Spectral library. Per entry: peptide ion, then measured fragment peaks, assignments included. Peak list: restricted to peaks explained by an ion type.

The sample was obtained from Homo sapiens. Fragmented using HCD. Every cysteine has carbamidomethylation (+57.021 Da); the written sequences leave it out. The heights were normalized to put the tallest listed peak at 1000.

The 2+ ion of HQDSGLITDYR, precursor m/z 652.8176
110.072:968 "imm(H)"; 158.093:86 "y1-NH3"; 175.119:456 "y1"; 248.114:63 "b2-H2O"; 249.098:193 "b2-NH3"; 266.125:277 "b2";
321.156:68 "y2-NH3"; 338.183:1000 "y2"; 554.258:72 "y4"; 638.291:68 "b6"; 667.342:90 "y5"; 837.448:74 "y7";
924.481:295 "y8"; 967.449:93 "b9"; 1039.507:381 "y9"; 1150.543:73 "y10-NH3"; 1167.566:264 "y10"
Confidence: 0.99

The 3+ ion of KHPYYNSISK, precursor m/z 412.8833
110.071:141 "imm(H)"; 129.102:318 "y1-H2O"; 130.086:91 "y1-NH3"; 136.076:1000 "imm(Y)"; 147.113:168 "y1"; 202.082:62 "int(NS)";
216.134:138 "y2-H2O"; 233.128:365 "int(PY-CO)"; 234.145:628 "y2"; 249.134:506 "b2-NH3"; 261.123:164 "int(PY)"; 266.161:145 "b2";
347.228:161 "y3"; 393.680:68 "b6-NH3(2+)"; 424.186:84 "int(PYY)"; 434.260:377 "y4"; 477.735:74 "y8-NH3(2+)"; 486.245:166 "y8(2+)";
509.251:274 "b4-NH3"; 526.278:164 "b4"; 531.276:196 "y5-NH3"; 548.304:351 "y5"; 672.315:101 "b5-NH3"; 689.341:77 "b5";
694.341:130 "y6-NH3"; 711.366:300 "y6"; 874.426:123 "y7"
Confidence: 0.99

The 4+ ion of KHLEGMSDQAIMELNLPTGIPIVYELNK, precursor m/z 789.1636
129.102:82 "y1-H2O"; 183.149:263 "int(LP-CO)"; 211.144:198 "int(LP)"; 228.134:68 "int(LN)"; 238.118:138 "int(PTG-H2O)"; 256.129:125 "int(PTG)";
261.090:89 "int(ME)"; 261.155:76 "y2"; 310.212:92 "int(PIV)"; 341.218:197 "int(LNL)"; 369.213:117 "int(LPTG)"; 374.173:63 "int(IME)";
374.239:79 "y3"; 488.216:56 "int(MELN)"; 488.278:505 "y8(2+)"; 503.284:79 "y4"; 513.737:86 "b9(2+)"; 549.255:211 "b10(2+)";
602.315:120 "int(PIVYE)"; 605.798:183 "b11(2+)"; 666.345:240 "y5"; 671.317:85 "b12(2+)"; 715.401:85 "int(PIVYEL)"; 735.837:196 "b13(2+)";
765.413:423 "y6"; 792.380:110 "b14(2+)"; 849.400:225 "b15(2+)"; 878.500:115 "y7"; 897.437:68 "b16-NH3(2+)"; 898.412:71 "b8";
905.944:296 "b16(2+)"; 975.550:1000 "y8"; 1026.469:59 "b9"; 1033.504:83 "b19(2+)"; 1097.502:160 "b10"; 1210.586:119 "b11";
1325.749:56 "y12-H2O"; 1343.761:170 "y12"
Confidence: 0.99

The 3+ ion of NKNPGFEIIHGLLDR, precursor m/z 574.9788
120.080:654 "imm(F)"; 155.081:109 "int(PG)"; 175.118:501 "y1"; 184.107:142 "int(NP-CO)"; 212.102:125 "int(NP)"; 225.134:156 "b2-H2O";
226.117:412 "b2-NH3"; 243.145:364 "b2"; 339.175:108 "b3-H2O"; 340.160:148 "b3-NH3"; 355.699:313 "y6(2+)"; 357.186:308 "b3";
431.190:217 "int(PGFE)"; 544.275:205 "int(PGFEI)"; 573.333:662 "y5"; 635.351:161 "y11(2+)"; 683.875:1000 "y12(2+)"; 710.393:719 "y6";
740.898:141 "y13(2+)"; 823.474:392 "y7"; 936.559:214 "y8"; 1065.602:147 "y9"
Confidence: 0.99

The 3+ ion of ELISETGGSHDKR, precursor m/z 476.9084
102.055:112 "a1"; 110.071:305 "imm(H)"; 173.128:85 "int(IS-CO)"; 175.119:311 "y1"; 183.113:64 "int(IS-H2O)"; 189.087:176 "int(SE-CO)";
201.123:89 "int(IS)"; 215.139:615 "a2"; 217.082:224 "int(SE)"; 225.122:109 "b2-H2O"; 243.133:227 "b2"; 303.213:658 "y2";
378.690:189 "y7(2+)"; 418.242:84 "y3"; 420.208:85 "y8-H2O(2+)"; 429.214:574 "y8(2+)"; 484.731:183 "y9-H2O(2+)"; 493.737:207 "y9(2+)";
537.252:1000 "y10(2+)"; 555.299:88 "y4"; 585.285:58 "y11-NH3(2+)"; 593.793:266 "y11(2+)"; 699.354:108 "y6"; 756.372:268 "y7";
857.419:289 "y8"; 986.453:61 "y9"; 1073.490:73 "y10"
Confidence: 0.99